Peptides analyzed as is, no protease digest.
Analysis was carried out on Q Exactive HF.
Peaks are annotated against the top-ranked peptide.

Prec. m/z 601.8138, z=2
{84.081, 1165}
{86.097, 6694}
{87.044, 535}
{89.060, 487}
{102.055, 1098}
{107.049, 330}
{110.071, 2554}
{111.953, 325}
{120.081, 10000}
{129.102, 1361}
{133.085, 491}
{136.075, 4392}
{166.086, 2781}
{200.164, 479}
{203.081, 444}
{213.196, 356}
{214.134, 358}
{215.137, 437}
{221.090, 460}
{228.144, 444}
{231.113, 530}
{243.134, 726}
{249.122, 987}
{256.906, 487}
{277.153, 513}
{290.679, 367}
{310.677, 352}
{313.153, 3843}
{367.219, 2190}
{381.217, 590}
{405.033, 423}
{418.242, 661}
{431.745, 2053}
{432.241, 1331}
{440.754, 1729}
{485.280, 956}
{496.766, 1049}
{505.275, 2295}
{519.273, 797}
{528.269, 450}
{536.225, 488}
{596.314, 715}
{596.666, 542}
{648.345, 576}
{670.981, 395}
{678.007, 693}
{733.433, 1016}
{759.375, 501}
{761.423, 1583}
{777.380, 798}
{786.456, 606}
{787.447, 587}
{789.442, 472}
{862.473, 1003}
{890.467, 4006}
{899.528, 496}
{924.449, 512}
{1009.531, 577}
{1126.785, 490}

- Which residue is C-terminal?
  That is phenylalanine (F).

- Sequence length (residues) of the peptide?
  9 residues in total.

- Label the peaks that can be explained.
  84.081  imm(K-NH3)
86.097  imm(L/I)
102.055  imm(E)
120.081  imm(F)
136.075  imm(Y)
166.086  y1
215.137  int LE-CO
228.144  b2
243.134  int LE
277.153  int YL
313.153  y2
381.217  b6^2
485.280  b4
519.273  b8^2
648.345  b5
733.433  a6
761.423  b6
862.473  a7
890.467  b7

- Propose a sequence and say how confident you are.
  {"RAKEYLEFF": 0.99}

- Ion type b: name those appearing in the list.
  b2, b4, b5, b6, b7 and b8.

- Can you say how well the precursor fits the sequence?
  Theoretical m/z = 601.8139, thus error = -0.1 ppm.

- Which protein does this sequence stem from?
  Zinc finger and BTB domain-containing protein 7A (ZBTB7A, O95365), residues 156 to 164.

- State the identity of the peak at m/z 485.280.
  Ion b4 is the peak at m/z 485.280: the first 4 residues (RAKE), charge 1+.